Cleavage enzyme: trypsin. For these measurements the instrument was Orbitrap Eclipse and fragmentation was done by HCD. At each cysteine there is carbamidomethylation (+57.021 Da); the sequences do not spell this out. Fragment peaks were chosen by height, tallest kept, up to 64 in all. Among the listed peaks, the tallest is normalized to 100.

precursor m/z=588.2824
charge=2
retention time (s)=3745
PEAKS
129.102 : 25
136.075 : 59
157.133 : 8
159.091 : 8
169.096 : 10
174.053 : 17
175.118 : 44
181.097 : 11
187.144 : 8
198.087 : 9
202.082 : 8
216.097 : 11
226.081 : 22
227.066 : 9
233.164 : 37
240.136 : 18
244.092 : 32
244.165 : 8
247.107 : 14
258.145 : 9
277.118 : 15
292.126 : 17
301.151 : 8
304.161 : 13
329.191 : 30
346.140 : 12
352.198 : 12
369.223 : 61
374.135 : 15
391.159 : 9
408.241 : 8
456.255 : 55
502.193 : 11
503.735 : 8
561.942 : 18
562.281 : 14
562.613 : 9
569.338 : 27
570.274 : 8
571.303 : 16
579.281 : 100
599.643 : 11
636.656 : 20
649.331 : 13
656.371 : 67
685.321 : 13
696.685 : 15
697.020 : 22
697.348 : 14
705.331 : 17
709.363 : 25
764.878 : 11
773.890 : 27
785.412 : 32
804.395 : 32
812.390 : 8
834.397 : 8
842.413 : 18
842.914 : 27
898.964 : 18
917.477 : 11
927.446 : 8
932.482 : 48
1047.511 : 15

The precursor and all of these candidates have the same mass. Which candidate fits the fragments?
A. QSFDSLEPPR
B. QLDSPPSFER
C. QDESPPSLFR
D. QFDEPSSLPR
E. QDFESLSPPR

Answer: E (QDFESLSPPR). Counting the matched b and y ions gives 4 for A, 3 for B, 4 for C, 5 for D and 10 for E.

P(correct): 90%
What each peak is: prec-H2O++ 579.281, y6 656.371, y3 369.223, y4 456.255, y8 932.482, y1 175.118, y7 785.412, b2 244.092, y5 569.338, b2-H2O 226.081, b3-NH3 374.135, y9 1047.511, internal-FE 277.118, y3-NH3 352.198, b4-H2O 502.193, a2 216.097, b3 391.159, b2-NH3 227.066